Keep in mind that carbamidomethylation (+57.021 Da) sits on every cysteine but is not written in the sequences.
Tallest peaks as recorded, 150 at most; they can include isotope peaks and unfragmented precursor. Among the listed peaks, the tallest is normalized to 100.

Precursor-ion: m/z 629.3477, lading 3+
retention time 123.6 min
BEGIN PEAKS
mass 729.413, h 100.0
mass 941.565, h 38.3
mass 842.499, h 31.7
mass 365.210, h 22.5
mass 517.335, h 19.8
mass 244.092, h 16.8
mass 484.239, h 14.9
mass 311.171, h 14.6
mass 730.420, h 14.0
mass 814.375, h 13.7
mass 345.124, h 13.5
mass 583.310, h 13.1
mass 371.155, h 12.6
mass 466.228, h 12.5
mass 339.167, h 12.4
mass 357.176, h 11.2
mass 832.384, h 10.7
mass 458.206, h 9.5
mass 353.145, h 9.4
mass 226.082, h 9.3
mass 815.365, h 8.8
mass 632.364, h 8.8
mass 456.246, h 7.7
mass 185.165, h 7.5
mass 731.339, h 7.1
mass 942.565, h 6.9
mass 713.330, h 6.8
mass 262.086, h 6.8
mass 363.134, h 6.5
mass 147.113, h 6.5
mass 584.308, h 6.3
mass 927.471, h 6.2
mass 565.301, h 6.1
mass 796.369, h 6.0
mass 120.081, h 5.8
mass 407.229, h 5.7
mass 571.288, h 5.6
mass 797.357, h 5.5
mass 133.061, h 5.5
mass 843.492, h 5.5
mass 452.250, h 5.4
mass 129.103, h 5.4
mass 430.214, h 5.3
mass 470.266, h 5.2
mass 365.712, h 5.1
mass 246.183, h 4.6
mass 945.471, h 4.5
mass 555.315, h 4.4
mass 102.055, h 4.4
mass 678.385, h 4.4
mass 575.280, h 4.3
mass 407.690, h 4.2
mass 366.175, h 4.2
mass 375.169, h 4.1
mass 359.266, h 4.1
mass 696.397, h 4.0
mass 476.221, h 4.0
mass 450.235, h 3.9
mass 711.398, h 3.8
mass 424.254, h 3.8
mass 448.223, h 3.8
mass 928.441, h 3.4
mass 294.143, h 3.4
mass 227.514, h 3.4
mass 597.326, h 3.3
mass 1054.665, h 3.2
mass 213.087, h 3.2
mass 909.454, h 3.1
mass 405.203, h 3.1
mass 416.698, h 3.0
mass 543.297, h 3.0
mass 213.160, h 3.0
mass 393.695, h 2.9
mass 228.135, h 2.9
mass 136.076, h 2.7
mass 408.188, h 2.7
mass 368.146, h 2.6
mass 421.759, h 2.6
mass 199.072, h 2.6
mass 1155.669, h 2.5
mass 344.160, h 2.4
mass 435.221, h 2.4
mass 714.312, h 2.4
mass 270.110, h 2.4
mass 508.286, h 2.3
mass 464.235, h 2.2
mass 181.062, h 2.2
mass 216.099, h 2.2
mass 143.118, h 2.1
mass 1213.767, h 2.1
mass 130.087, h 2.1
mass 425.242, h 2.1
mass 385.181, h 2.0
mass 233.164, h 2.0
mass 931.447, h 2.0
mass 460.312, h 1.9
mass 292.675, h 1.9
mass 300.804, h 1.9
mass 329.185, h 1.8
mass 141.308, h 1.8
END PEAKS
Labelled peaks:
mz,ion
147.113,y1+ +K
246.183,y2+ +V
359.266,y3+ +I
460.312,y4+ +T
517.335,y5+ +G
632.364,y6+ +D
729.413,y7+ +P
365.210,y7++
842.499,y8+ +L
941.565,y9+ +V
1054.665,y10+ +I
244.092,b2+ +EN
357.176,b3+ +I
470.266,b4+ +I
731.339,b6+ +NM[Oxidation]
832.384,b7+ +T
945.471,b8+ +I
129.103,y1-H2O+
130.087,y1-NH3+
711.398,y7-H2O+
226.082,b2-H2O+
339.167,b3-H2O+
452.250,b4-H2O+
713.330,b6-H2O+
714.312,b6-NH3+
814.375,b7-H2O+
815.365,b7-NH3+
927.471,b8-H2O+
928.441,b8-NH3+
102.055,a1+
216.099,a2+
329.185,a3+
185.165,int IV-CO
213.087,int PD
213.160,int IV
228.135,int NI
262.086,int NM[Oxidation]
270.110,int PDG
345.124,int NM[Oxidation]T-H2O
363.134,int NM[Oxidation]T
371.155,int PDGT
375.169,int INM[Oxidation]
425.242,int VLPD
476.221,int INM[Oxidation]T
484.239,int PDGTI
583.310,int PDGTIV
365.712,y7++ iso1
584.308,int PDGTIV iso1
730.420,y7+ iso1
942.565,y9+ iso1
First choice: ENIINM[Oxidation]TIVLPDGTIVK, probability 99%
Chemical formula: C83H144N20O27S; Monoisotopic mass: 1885.0231 Da; Cleavages seen: 14 of 16; Protein: D-lactate dehydrogenase [cytochrome] 1, mitochondrial (DLD1, P32891); Position in protein: 273-289; Taxon: Saccharomyces cerevisiae; Observed mass: 1885.021 Da; Residues the ladder does not order: E1-N2, N5-M6

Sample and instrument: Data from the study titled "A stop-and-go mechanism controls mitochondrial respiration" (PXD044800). organism=Saccharomyces cerevisiae. Proteins were subjected to digestion with trypsin. Source instrument: Orbitrap Exploris 480.